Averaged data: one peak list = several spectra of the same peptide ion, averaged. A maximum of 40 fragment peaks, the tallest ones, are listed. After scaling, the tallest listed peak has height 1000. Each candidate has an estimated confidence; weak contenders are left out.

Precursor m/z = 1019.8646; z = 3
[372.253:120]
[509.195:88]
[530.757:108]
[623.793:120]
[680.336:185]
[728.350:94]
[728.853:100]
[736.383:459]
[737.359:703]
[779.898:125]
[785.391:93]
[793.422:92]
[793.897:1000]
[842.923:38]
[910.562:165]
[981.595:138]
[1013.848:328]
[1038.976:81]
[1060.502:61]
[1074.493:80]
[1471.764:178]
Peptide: EGAHTAVSHGLWLNIPDYDAPTQLVKPK [0.90]
PTMs: none
Matched intensity: 92%
From protein: Probable UDP-arabinopyranose mutase 1 (UPTG, P80607)
Protein positions: 166-193
Taxon: Zea mays
Fragment matches: 372.253 y3; 530.757 b11^2; 623.793 b12^2; 680.336 b13^2; 728.350 b14-H2O^2; 728.853 b14-NH3^2; 736.383 y13^2; 737.359 b14^2; 785.391 b15-NH3^2; 793.897 b15^2; 910.562 y8; 981.595 y9; 1013.848 parent-H2O^3; 1038.976 b19^2; 1060.502 b11; 1074.493 b20^2; 1471.764 y13

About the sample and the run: The material is from Zea mays. The method of fragmentation was CID.